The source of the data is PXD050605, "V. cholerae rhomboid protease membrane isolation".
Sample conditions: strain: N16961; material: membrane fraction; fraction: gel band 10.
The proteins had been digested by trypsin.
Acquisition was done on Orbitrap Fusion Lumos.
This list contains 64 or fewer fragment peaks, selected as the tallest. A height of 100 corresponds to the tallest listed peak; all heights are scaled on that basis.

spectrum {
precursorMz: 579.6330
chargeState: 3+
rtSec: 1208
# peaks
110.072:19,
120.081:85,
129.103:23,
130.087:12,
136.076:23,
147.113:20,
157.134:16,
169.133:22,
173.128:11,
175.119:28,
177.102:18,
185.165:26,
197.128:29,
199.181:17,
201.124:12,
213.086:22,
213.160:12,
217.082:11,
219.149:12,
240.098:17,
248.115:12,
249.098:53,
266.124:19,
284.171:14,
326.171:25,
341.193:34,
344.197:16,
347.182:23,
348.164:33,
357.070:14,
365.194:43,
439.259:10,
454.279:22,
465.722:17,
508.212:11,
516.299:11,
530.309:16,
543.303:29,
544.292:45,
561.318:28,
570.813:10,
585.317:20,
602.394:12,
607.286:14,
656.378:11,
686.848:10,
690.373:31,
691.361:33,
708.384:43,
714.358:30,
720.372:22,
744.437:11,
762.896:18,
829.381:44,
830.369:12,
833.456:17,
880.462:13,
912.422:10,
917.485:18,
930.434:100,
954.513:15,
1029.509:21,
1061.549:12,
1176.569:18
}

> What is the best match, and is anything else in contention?
QHVPVFVTDEMIGHK (0.99)

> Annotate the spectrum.
930.434	y8
120.081	imm F
249.098	b2-NH3
544.292	b5-NH3
829.381	y7
365.194	b3
708.384	b6
341.193	y3
691.361	b6-NH3
348.164	b3-NH3
690.373	b6-H2O
714.358	y6
543.303	b5-H2O
197.128	internal VP
561.318	b5
129.103	y1-H2O
347.182	b3-H2O
169.133	internal VP-CO
454.279	y4
1029.509	y9
147.113	y1
585.317	y5
110.072	imm H
266.124	b2
1176.569	y10
465.722	y8++
344.197	internal PVF
284.171	y2
248.115	b2-H2O
130.087	y1-NH3
201.124	internal VT
217.082	internal TD
173.128	internal VT-CO
686.848	y12++
912.422	y8-H2O

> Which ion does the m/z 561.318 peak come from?
m/z 561.318, ion b5, the first 5 residues (QHVPV), charge 1+.